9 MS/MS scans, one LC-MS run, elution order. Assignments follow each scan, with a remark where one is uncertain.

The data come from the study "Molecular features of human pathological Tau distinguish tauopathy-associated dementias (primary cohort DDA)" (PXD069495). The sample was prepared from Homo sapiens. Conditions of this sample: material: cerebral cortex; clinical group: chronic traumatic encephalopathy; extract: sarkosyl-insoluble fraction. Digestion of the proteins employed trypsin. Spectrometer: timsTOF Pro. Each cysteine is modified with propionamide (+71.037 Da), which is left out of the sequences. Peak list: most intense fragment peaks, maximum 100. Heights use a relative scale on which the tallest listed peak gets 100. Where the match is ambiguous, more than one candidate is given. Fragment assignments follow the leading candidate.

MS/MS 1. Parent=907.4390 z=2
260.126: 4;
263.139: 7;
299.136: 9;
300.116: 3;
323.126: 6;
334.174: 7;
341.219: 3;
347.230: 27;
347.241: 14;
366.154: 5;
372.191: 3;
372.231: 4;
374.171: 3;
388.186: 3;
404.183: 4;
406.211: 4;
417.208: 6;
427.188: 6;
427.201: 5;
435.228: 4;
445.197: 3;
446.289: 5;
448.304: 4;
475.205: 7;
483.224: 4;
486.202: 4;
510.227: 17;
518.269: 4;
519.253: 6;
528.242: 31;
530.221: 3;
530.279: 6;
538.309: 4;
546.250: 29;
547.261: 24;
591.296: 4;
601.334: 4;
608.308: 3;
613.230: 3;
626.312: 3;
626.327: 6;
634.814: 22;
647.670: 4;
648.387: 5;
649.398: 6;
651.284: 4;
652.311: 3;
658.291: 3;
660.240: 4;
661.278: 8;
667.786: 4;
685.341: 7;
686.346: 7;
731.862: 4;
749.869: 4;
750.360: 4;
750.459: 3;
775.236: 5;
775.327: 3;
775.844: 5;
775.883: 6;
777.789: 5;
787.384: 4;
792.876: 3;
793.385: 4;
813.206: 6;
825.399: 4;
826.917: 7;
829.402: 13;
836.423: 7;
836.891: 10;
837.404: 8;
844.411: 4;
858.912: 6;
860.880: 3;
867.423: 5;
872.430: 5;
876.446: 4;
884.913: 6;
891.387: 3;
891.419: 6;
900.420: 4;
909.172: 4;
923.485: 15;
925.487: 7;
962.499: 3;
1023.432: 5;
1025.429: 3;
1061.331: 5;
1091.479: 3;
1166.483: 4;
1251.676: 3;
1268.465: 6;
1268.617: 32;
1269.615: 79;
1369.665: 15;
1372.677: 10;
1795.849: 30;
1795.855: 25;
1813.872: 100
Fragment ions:
| m/z | ion |
|---|---|
| 347.230 | y3 |
| 446.289 | y4 |
| 648.387 | y6 |
| 923.485 | y8 |
| 1268.617 | y11 |
| 634.814 | y11^2 |
| 1369.665 | y12 |
| 685.341 | y12^2 |
| 792.876 | y14^2 |
| 445.197 | b5 |
| 546.250 | b6 |
| 891.387 | b9 |
| 1166.483 | b11 |
| 626.312 | y11-NH3^2 |
| 299.136 | b4-H2O |
| 427.188 | b5-H2O |
| 528.242 | b6-H2O |
| 417.208 | a5 |
| 1813.872 | precursor |
Best hit: AASSQTPTM[Oxidation]CTTTVTVK (90%)

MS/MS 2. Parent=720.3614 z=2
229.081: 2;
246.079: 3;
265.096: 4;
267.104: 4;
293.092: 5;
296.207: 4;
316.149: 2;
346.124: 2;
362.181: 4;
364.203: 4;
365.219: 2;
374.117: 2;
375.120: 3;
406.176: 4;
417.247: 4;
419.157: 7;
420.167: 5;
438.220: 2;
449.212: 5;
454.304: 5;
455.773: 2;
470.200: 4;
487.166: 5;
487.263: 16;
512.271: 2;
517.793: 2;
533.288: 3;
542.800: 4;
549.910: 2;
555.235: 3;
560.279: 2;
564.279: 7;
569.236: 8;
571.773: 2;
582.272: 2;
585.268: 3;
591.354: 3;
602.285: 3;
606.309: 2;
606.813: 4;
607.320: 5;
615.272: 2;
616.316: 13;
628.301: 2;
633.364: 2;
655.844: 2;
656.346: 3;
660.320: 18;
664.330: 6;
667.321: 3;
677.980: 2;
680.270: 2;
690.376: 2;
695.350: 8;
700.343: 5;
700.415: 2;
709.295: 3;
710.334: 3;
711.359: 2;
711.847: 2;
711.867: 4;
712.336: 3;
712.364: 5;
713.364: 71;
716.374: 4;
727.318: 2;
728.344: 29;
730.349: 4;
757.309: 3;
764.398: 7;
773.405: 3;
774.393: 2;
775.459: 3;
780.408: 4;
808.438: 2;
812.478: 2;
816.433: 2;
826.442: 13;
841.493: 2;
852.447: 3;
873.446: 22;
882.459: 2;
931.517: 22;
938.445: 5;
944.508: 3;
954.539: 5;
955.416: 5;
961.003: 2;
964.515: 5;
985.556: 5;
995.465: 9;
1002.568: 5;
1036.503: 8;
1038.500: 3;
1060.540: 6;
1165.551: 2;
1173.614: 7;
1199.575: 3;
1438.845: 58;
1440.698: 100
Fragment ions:
| m/z | ion |
|---|---|
| 660.320 | y6 |
| 773.405 | y7 |
| 1060.540 | y9 |
| 1173.614 | y10 |
| 655.844 | y11^2 |
| 267.104 | b2 |
| 667.321 | b5 |
| 780.408 | b6 |
| 362.181 | b3-H2O |
| 711.359 | precursor-H2O^2 |
| 711.847 | precursor-NH3^2 |
| 656.346 | y11^2 M+1 |
Best hit: EHICLLPDDVSK (90%)

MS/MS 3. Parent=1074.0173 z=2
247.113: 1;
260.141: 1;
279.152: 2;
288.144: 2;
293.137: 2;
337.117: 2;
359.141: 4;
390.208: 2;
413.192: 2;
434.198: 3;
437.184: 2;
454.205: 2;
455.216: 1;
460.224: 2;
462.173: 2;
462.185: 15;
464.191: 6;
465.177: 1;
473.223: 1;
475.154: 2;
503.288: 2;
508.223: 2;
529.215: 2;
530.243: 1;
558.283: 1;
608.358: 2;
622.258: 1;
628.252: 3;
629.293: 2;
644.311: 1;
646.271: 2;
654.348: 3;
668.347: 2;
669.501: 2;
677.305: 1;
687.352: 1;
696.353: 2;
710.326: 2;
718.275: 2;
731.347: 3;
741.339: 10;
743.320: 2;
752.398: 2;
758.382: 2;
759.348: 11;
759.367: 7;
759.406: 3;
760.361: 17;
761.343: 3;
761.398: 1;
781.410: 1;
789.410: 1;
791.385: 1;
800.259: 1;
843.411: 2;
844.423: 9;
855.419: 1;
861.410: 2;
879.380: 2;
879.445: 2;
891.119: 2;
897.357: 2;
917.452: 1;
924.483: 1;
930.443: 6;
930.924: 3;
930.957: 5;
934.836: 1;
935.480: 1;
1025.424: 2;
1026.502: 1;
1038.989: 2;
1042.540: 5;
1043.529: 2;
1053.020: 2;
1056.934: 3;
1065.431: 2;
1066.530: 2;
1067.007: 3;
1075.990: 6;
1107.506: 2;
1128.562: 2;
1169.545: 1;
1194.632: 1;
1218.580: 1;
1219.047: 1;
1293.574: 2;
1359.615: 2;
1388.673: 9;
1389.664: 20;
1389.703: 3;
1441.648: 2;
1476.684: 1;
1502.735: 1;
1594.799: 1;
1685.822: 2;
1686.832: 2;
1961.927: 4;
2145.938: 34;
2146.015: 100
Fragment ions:
| m/z | ion |
|---|---|
| 758.382 | y7 |
| 1128.562 | y11 |
| 1388.673 | y13 |
| 1685.822 | y16 |
| 930.443 | y17^2 |
| 462.185 | b3 |
| 646.271 | b5 |
| 759.348 | b6 |
| 1389.664 | b12 |
| 1476.684 | b13 |
| 628.252 | b5-H2O |
| 741.339 | b6-H2O |
| 260.141 | a2 |
| 434.198 | a3 |
| 1686.832 | y16 M+1 |
Best hit: CICPSLPYSPVSSPQSSPR (90%)

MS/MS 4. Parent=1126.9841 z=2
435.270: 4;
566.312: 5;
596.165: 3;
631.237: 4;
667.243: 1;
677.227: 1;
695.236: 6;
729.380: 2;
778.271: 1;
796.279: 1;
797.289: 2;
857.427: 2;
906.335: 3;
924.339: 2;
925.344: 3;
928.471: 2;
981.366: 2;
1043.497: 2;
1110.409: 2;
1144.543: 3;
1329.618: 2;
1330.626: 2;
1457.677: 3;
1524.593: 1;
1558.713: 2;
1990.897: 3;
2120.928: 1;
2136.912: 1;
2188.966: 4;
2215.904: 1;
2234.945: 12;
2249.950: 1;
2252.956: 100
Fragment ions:
| m/z | ion |
|---|---|
| 435.270 | y3 |
| 566.312 | y4 |
| 729.380 | y5 |
| 857.427 | y6 |
| 928.471 | y7 |
| 1043.497 | y8 |
| 1144.543 | y9 |
| 1329.618 | y11 |
| 1457.677 | y12 |
| 1558.713 | y13 |
| 1990.897 | y17 |
| 596.165 | b5 |
| 695.236 | b6 |
| 796.279 | b7 |
| 924.339 | b8 |
| 981.366 | b9 |
| 1524.593 | b14 |
| 2120.928 | y18-NH3 |
| 631.237 | b6-CH4SO |
| 677.227 | b6-H2O |
| 778.271 | b7-H2O |
| 906.335 | b8-H2O |
| 667.243 | a6 |
| 2252.956 | precursor |
| 1330.626 | y11 M+1 |
Best hit: DM[Oxidation]GEM[Oxidation]VTQGQTDAQYMFLR (99%)

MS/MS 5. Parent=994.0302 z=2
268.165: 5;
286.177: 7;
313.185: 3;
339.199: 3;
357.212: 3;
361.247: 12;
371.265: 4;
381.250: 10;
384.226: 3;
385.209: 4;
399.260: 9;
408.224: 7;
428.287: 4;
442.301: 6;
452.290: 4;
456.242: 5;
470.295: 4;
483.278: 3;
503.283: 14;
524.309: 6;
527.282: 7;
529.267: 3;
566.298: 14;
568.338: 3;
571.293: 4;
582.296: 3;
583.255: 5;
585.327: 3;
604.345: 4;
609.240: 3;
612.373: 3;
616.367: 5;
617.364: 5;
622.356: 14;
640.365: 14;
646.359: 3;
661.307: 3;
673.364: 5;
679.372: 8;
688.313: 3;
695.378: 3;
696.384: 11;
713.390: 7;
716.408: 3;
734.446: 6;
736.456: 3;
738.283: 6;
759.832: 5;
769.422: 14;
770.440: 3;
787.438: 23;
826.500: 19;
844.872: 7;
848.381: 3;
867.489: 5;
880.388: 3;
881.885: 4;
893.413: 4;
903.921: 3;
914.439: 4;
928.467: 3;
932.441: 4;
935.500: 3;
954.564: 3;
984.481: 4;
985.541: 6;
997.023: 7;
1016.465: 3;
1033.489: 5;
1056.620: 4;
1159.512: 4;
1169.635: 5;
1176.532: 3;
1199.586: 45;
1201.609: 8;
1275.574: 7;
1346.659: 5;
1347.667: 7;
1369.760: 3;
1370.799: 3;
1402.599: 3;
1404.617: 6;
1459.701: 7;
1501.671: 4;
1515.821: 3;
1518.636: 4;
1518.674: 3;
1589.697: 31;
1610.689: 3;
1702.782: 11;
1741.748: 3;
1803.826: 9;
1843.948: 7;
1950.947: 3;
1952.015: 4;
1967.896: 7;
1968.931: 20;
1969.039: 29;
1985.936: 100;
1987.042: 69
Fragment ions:
| m/z | ion |
|---|---|
| 503.283 | y4 |
| 616.367 | y5 |
| 826.500 | y7 |
| 954.564 | y8 |
| 1169.635 | y10 |
| 585.327 | y10^2 |
| 1369.760 | y12 |
| 313.185 | b3 |
| 384.226 | b4 |
| 932.441 | b9 |
| 1033.489 | b10 |
| 914.439 | b9-H2O |
| 1016.465 | b10-NH3 |
| 1987.042 | precursor |
Best hit: QALASM[Oxidation]SLNTQPILNLEK (90%)

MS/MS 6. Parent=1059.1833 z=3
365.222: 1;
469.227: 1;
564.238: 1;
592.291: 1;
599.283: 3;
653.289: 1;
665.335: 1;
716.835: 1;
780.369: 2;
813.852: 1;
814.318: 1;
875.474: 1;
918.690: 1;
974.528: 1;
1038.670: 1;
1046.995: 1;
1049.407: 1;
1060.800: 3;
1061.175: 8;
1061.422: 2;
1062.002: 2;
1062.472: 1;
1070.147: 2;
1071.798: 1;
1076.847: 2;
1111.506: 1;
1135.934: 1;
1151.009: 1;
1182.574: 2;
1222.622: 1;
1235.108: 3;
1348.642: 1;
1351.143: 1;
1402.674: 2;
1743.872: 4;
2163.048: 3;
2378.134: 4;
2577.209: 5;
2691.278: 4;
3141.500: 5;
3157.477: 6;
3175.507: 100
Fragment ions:
| m/z | ion |
|---|---|
| 1743.872 | y15 |
| 2163.048 | y19 |
| 2378.134 | y21 |
| 2577.209 | y23 |
| 2691.278 | y24 |
| 1402.674 | y25^2 |
| 599.283 | b6 |
| 653.289 | b7-NH3 |
| 780.369 | b8-H2O |
| 3175.507 | precursor |
Best hit: EGANINAQSQNGFTPLYM[Oxidation]AAQENHIDVVK (60%)

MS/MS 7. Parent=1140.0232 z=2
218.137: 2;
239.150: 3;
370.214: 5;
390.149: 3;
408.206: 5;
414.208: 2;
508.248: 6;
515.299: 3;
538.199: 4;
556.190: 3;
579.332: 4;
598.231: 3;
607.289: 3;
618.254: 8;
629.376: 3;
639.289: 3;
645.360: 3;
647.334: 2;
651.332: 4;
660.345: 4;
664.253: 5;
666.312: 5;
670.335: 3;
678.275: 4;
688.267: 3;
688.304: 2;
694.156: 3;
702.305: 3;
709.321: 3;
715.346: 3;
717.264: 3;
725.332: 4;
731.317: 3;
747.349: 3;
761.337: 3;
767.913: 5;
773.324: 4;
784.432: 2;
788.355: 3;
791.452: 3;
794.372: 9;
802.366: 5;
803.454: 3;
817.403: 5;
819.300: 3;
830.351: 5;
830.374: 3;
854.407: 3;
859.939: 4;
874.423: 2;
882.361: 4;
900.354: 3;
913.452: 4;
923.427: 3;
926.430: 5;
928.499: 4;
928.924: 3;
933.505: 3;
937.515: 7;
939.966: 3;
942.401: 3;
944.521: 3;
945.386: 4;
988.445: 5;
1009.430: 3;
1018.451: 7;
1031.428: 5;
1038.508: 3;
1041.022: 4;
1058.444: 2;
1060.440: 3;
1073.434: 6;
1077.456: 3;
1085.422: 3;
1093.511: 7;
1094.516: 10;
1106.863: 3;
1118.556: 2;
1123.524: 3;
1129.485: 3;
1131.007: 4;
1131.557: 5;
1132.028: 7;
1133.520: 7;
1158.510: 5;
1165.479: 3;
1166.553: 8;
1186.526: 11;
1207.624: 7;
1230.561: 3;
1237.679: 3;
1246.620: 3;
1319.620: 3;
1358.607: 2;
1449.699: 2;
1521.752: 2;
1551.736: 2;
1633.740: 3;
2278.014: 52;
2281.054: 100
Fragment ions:
| m/z | ion |
|---|---|
| 666.312 | y5 |
| 794.372 | y6 |
| 923.427 | y7 |
| 1093.511 | y9 |
| 1449.699 | y12 |
| 830.351 | b6 |
| 945.386 | b7 |
| 1073.434 | b8 |
| 1186.526 | b9 |
| 1009.430 | y16-NH3^2 |
| 802.366 | a6 |
| 1131.007 | precursor-H2O^2 |
Best hit: LMYFCTDQLGLEQDFEQK (90%)

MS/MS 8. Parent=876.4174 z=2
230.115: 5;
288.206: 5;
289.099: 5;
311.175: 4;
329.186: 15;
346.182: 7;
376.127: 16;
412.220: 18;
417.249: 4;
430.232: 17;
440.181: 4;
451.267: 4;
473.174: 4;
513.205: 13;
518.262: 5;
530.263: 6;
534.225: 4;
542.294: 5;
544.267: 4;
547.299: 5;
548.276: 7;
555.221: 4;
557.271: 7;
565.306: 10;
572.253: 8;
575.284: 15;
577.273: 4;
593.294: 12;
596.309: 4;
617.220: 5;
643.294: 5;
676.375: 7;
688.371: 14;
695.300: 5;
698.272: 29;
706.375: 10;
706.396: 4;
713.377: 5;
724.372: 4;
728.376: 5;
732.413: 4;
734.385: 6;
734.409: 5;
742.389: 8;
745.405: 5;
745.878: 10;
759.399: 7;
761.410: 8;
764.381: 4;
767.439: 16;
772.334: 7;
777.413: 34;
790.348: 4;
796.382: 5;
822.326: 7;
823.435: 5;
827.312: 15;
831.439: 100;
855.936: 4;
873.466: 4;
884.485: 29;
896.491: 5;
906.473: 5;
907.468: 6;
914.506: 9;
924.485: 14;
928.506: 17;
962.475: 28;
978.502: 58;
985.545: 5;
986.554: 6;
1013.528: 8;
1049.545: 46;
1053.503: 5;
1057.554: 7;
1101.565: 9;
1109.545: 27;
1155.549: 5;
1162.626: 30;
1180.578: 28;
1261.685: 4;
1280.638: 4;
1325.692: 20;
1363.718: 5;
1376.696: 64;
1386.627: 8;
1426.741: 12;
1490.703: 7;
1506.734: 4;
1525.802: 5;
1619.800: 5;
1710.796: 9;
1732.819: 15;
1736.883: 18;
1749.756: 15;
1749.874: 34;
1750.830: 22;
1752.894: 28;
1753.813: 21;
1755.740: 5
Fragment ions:
| m/z | ion |
|---|---|
| 288.206 | y2 |
| 451.267 | y3 |
| 565.306 | y4 |
| 728.376 | y5 |
| 962.475 | y7 |
| 1109.545 | y8 |
| 1180.578 | y9 |
| 1376.696 | y11 |
| 745.878 | y12^2 |
| 376.127 | b3 |
| 473.174 | b4 |
| 572.253 | b5 |
| 643.294 | b6 |
| 790.348 | b7 |
| 547.299 | y4-H2O |
| 548.276 | y4-NH3 |
| 555.221 | b5-NH3 |
| 772.334 | b7-H2O |
Best hit: SCNPVAFSFYNYLR (99%)

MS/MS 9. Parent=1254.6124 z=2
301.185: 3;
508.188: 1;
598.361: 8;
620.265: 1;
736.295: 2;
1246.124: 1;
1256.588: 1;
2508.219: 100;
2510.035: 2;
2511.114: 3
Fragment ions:
| m/z | ion |
|---|---|
| 301.185 | y3 |
| 598.361 | y6 |
| 620.265 | b5 |
| 1246.124 | precursor-NH3^2 |
| 2508.219 | precursor |
Best hit: [Acetyl]-MFADLDYDIEEDKLGIPTVPGK (60%)